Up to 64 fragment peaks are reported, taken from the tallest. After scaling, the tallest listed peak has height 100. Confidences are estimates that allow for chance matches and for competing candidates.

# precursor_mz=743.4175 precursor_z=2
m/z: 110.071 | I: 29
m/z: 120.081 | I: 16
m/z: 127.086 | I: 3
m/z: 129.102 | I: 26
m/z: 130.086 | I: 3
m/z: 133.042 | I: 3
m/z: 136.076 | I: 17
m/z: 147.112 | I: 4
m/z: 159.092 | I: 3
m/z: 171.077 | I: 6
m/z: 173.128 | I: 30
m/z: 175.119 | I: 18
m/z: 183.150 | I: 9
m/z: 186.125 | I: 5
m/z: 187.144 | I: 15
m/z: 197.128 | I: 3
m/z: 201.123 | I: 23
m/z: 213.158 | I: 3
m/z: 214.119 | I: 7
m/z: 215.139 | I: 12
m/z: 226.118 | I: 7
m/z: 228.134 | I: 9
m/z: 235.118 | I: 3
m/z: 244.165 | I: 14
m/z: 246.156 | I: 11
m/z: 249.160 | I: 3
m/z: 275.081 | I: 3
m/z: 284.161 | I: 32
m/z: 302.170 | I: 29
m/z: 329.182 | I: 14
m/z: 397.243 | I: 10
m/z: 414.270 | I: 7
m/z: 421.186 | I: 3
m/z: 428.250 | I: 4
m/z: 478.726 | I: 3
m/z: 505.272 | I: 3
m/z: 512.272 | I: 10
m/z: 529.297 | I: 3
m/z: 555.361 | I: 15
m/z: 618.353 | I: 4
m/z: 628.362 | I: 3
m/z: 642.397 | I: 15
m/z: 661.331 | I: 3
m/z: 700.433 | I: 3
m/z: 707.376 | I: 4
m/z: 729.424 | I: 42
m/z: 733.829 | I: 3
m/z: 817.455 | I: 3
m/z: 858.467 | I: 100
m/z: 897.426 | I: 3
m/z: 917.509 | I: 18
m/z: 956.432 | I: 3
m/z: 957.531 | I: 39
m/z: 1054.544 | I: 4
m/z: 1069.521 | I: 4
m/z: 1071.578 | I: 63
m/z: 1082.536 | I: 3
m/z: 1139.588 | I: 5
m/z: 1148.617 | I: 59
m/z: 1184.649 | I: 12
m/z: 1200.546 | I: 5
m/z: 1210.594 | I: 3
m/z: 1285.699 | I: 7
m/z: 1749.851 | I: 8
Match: SITLNVESSPLVAR
Conf.: 99%
Modified residues: none
Calculated monoisotopic mass: 1484.8199 Da
Explained intensity: 63%
Cleavages seen: 10 of 13
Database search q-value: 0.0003
From protein: REJ domain-containing protein (NEMVEDRAFT_v1g246031, A7SLH6)
Position in protein: 2170-2183
Taxon: Nematostella vectensis
Precursor neutral mass: 1484.820 Da
Stretches of unproven order: S1-I2, P10-V12
Annotated peaks:
173.13: a2
175.12: y1
186.13: internal-NV-CO
187.14: internal-IT-CO
197.13: internal-IT-H2O
201.12: b2
213.16: internal-LV
214.12: internal-NV
215.14: internal-IT
228.13: internal-LN
246.16: y2
284.16: b3-H2O
302.17: b3
329.18: internal-TLN
397.24: b4-H2O
428.25: internal-TLNV
512.27: b5-NH3
529.30: b5
555.36: y5
628.36: b6
642.40: y6
729.42: y7
858.47: y8
957.53: y9
1054.54: y10-NH3
1071.58: y10
1285.70: y12

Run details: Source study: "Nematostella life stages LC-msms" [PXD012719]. Sample: Nematostella vectensis. Cleaved with trypsin. Mass spectrometer used: Q Exactive. Fragment peaks have been charge-reduced to 1+ wherever their charge could be determined.